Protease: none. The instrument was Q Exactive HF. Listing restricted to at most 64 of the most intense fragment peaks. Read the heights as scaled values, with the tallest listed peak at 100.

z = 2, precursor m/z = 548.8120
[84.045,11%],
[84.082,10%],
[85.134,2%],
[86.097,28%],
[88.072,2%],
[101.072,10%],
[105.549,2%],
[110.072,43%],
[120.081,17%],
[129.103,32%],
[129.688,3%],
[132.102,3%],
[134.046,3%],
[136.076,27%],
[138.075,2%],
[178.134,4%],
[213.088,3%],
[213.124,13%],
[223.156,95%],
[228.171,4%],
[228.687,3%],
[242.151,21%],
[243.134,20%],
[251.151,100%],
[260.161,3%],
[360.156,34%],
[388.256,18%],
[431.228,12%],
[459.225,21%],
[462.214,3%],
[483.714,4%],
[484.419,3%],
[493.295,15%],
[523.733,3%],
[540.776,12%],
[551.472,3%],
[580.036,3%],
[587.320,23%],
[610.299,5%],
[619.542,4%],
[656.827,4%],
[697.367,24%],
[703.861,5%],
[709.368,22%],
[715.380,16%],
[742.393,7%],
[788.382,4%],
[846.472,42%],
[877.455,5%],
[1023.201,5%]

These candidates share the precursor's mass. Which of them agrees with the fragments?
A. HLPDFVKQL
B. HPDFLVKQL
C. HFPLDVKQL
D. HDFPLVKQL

Answer: A

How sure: 99%
Peak identities: 251.151 (b2+), 223.156 (a2+), 110.072 (imm(H)), 846.472 (y7+), 360.156 (internal-PDF), 86.097 (imm(L/I)), 587.320 (internal-PDFVK), 709.368 (b6+), 242.151 (y2-H2O+), 459.225 (internal-PDFV), 243.134 (y2-NH3+), 388.256 (y3+), 120.081 (imm(F)), 715.380 (internal-PDFVKQ), 84.045 (imm(Q-NH3)), 101.072 (imm(Q)), 84.082 (imm(K-NH3)), 610.299 (b5+), 228.171 (internal-VK), 260.161 (y2+), 213.088 (internal-PD), 132.102 (y1+)